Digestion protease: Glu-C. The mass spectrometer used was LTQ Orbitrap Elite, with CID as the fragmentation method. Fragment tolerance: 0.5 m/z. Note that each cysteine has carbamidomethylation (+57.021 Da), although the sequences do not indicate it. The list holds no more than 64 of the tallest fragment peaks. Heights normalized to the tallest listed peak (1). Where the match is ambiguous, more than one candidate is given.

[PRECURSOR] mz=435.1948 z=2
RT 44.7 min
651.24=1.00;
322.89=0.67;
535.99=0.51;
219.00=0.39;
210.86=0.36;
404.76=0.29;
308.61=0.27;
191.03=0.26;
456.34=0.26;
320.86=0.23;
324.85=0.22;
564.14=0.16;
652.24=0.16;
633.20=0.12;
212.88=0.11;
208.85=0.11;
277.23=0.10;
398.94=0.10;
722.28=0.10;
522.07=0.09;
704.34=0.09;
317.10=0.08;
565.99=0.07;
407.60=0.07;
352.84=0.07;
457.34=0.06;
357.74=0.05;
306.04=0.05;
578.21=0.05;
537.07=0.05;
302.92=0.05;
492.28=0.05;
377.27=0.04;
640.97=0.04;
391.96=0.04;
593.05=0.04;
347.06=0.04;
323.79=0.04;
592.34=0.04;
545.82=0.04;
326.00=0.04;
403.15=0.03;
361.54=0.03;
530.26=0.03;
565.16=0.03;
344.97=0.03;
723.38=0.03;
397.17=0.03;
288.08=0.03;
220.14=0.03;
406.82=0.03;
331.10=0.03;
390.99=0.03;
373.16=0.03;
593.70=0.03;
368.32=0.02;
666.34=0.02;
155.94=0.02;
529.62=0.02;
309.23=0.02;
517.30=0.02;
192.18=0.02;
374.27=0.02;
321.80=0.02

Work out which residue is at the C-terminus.
Glutamate, E.

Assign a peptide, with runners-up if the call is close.
FASMREE, fairly high, 95%

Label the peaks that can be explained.
- y2, 277.23
- y4, 564.14
- y5, 651.24
- b2, 219.00
- b3, 306.04
- y5-H2O, 633.20
- b3-H2O, 288.08
- a2, 191.03
- b6-H2O or y6-H2O, 704.34
- y6 or b6, 722.28
- y4 isotope, 565.16
- y5 isotope, 652.24

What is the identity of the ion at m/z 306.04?
The ion b3 accounts for m/z 306.04: the first 3 residues (FAS), charge 1+.

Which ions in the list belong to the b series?
b2 and b3.